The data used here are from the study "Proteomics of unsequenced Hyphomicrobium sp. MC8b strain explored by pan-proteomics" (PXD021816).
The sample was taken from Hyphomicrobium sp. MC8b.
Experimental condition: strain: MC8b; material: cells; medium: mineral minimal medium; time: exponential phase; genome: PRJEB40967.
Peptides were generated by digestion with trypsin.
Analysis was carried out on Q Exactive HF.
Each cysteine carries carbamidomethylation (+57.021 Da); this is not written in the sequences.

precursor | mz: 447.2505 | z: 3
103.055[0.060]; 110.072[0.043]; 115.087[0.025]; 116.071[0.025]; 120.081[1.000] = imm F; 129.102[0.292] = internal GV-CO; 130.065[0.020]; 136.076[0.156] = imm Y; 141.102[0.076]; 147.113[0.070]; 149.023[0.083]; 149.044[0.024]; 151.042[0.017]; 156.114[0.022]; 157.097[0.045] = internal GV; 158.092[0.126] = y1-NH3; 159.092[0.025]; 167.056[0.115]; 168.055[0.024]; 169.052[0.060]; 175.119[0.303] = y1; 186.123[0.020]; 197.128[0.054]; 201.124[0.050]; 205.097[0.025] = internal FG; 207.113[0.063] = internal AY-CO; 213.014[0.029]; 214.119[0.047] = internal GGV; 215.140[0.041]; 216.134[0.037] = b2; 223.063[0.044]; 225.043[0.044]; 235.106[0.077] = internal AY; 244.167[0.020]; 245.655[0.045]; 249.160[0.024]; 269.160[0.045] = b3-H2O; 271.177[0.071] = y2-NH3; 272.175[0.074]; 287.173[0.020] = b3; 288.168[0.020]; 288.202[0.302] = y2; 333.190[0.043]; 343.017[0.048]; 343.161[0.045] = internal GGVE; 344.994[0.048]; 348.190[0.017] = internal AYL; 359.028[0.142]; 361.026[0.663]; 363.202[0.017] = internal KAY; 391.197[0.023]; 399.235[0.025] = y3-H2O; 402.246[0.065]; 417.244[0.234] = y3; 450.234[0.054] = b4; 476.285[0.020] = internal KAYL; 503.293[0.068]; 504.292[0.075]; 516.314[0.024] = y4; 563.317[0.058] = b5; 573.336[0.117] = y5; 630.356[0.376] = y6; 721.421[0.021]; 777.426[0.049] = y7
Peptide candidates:
1. SKAYLFGGVEIR (0.99)
Modifications: none | Bond coverage: 10 of 11 | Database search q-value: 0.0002 | Protein match: DNA topoisomerase 4 subunit B (parE, A0A1I7N0Q0) | Position in protein: 220-231 | Measured neutral mass: 1338.730 Da